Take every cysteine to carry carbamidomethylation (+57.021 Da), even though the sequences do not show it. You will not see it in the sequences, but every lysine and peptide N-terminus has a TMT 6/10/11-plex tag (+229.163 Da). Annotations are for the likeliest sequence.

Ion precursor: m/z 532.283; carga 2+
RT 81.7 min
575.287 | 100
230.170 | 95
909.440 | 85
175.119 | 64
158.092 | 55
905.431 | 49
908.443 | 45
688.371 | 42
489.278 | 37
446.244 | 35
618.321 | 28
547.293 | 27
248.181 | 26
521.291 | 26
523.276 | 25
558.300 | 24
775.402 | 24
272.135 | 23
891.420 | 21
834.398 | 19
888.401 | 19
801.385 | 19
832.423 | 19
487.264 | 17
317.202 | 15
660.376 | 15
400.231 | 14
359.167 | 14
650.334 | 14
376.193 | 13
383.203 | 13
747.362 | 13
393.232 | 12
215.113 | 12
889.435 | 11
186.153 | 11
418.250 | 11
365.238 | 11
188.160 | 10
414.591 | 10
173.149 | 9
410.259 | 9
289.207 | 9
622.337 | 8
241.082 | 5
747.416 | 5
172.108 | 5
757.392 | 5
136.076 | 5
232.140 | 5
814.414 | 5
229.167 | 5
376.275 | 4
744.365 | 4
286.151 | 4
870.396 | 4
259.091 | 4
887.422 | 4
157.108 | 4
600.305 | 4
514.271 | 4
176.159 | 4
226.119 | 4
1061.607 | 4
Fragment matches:
m/z 157.108: y1-H2O
m/z 158.092: y1-NH3
m/z 175.119: y1
m/z 215.113: y2-NH3
m/z 230.170: whole tag
m/z 232.140: y2
m/z 241.082: internal EE-H2O
m/z 259.091: internal EE
m/z 272.135: y3-NH3
m/z 289.207: a1
m/z 317.202: b1
m/z 359.167: y4-NH3
m/z 376.193: y4
m/z 418.250: a2
m/z 446.244: b2
m/z 489.278: y5
m/z 523.276: precursor-H2O^2
m/z 547.293: a3
m/z 575.287: b3
m/z 600.305: y6-H2O
m/z 618.321: y6
m/z 660.376: a4
m/z 688.371: b4
m/z 747.362: y7
m/z 757.392: b5-H2O
m/z 775.402: b5
m/z 814.414: b6-H2O
m/z 832.423: b6
Ranking:
* SEELSGGR 0.99
Modifications: only the fixed ones
Elemental formula: C40[13C]4H75N12[15N]O17
Calculated mass: 1062.5508 Da
Intensity explained: 57%
Measured neutral mass: 1062.551 Da
Termini: one end was not made by the enzyme
Stretches of unproven order: none

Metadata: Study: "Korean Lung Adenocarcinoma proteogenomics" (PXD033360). Derived from Homo sapiens. The sample: material: lung tissue; clinical group: never-smoker lung adenocarcinoma without EGFR or ALK alteration; extract: tryptic peptides, high-pH reversed-phase fraction, global proteome; fraction: 10. Proteolytic enzyme: trypsin. The mass spectrometer used was Q Exactive, with HCD as the fragmentation method.